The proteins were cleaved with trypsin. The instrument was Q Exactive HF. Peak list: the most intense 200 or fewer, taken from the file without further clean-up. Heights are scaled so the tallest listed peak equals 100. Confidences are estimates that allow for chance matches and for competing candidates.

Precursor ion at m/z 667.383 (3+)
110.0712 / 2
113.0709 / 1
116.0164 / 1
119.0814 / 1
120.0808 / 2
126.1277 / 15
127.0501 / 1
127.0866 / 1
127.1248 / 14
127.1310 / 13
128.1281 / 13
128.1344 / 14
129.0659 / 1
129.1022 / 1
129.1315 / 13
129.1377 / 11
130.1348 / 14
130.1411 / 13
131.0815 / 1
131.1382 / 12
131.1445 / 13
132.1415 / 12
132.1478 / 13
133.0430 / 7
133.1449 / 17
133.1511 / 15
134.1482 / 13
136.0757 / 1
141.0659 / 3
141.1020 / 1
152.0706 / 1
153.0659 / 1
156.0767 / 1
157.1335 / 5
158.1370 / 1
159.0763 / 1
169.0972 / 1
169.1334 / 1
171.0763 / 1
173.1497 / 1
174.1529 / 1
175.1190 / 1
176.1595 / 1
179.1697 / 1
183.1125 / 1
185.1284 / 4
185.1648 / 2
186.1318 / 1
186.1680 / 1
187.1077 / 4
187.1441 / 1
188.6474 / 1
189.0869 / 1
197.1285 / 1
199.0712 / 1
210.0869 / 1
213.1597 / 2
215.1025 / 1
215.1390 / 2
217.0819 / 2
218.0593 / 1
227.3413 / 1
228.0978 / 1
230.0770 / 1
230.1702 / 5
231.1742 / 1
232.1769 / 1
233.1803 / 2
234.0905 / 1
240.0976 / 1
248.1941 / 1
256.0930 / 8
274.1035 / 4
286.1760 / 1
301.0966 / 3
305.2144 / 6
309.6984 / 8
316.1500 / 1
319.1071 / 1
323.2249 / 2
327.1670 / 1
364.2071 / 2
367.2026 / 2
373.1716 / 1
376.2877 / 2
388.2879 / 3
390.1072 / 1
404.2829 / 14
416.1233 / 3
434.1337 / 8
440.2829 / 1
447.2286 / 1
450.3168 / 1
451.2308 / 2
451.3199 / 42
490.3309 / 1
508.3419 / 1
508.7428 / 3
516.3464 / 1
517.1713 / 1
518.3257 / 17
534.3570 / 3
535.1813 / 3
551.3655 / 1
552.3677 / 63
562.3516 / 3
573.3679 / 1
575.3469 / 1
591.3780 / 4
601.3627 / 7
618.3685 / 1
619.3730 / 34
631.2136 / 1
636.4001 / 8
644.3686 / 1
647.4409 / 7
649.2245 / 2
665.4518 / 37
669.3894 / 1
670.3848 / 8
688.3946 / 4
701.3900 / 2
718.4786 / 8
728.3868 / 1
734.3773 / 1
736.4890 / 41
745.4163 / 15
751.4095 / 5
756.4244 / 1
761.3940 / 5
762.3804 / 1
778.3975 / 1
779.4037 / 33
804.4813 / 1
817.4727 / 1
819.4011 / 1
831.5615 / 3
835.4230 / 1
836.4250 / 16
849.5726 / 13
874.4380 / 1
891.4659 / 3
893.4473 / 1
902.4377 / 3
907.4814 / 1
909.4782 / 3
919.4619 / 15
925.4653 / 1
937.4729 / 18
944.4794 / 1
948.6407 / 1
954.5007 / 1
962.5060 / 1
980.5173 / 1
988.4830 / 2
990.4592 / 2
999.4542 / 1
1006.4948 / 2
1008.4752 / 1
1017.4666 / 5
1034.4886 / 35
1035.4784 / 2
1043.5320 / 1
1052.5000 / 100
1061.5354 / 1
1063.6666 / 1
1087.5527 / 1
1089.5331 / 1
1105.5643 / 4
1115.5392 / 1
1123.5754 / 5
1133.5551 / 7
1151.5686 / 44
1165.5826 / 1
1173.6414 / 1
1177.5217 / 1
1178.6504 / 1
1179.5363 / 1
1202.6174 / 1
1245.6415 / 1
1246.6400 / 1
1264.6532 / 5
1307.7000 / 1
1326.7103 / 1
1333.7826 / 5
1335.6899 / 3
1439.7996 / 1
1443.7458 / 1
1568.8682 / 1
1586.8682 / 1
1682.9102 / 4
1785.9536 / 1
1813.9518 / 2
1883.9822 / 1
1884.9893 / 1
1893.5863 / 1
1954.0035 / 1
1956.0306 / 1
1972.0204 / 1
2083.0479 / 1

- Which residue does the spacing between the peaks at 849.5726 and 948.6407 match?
  Difference 99.0681, in line with valine (V) (residue mass 99.0684).

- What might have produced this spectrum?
  [TMTpro]-VNTC[Carbamidomethyl]GTDVIALTK[TMTpro]
Reliability: firm, 99%

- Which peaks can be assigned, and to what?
  126.1277 tag reporter
127.1248 tag reporter
127.1310 tag reporter
128.1281 tag reporter
128.1344 tag reporter
129.1315 tag reporter
129.1377 tag reporter
130.1348 tag reporter
130.1411 tag reporter
131.0815 internal-GT-CO
131.1382 tag reporter
131.1445 tag reporter
132.1415 tag reporter
132.1478 tag reporter
133.0430 imm. C(cam)
133.1449 tag reporter
133.1511 tag reporter
134.1482 tag reporter
141.0659 internal-GT-H2O
157.1335 internal-IA-CO
158.1370 internal-IA-CO 13C
159.0763 internal-GT
185.1284 internal-IA
185.1648 internal-VI-CO
186.1318 internal-IA 13C
186.1680 internal-VI-CO 13C
187.1077 internal-DV-CO
187.1441 internal-LT-CO
189.0869 internal-TD-CO
197.1285 internal-LT-H2O
199.0712 internal-TD-H2O
213.1597 internal-VI
215.1025 internal-DV
215.1390 internal-LT
217.0819 internal-TD
218.0593 internal-C[Carbamidomethyl]G
256.0930 internal-GTD-H2O
274.1035 internal-GTD
286.1760 internal-ALT
301.0966 internal-TC[Carbamidomethyl]G-H2O
305.2144 cleaved tag
316.1500 internal-TDV
319.1071 internal-TC[Carbamidomethyl]G
373.1716 internal-GTDV
376.2877 a1
404.2829 b1
434.1337 internal-C[Carbamidomethyl]GTD
451.3199 y1
490.3309 a2
518.3257 b2
534.3570 y2-H2O
552.3677 y2
591.3780 a3
601.3627 b3-H2O
619.3730 b3
647.4409 y3-H2O
665.4518 y3
718.4786 y4-H2O
736.4890 y4
751.4095 a4
761.3940 b4-H2O
762.3804 b4-NH3
779.4037 b4
819.4011 b5-NH3
831.5615 y5-H2O
836.4250 b5
849.5726 y5
909.4782 a6
919.4619 b6-H2O
937.4729 b6
948.6407 y6
1034.4886 b7-H2O
1035.4784 b7-NH3
1052.5000 b7
1063.6666 y7
1123.5754 a8
1133.5551 b8-H2O
1151.5686 b8
1264.6532 b9
1307.7000 a10
1335.6899 b10

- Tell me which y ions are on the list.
  y1, y2, y3, y4, y5, y6 and y7.

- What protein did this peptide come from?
  BLOC-1-related complex subunit 7 (Borcs7, A6JHN6), residues 25 to 37.

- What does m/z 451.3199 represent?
  Identity of m/z 451.3199: y1 - the last residue (K), charge 1+.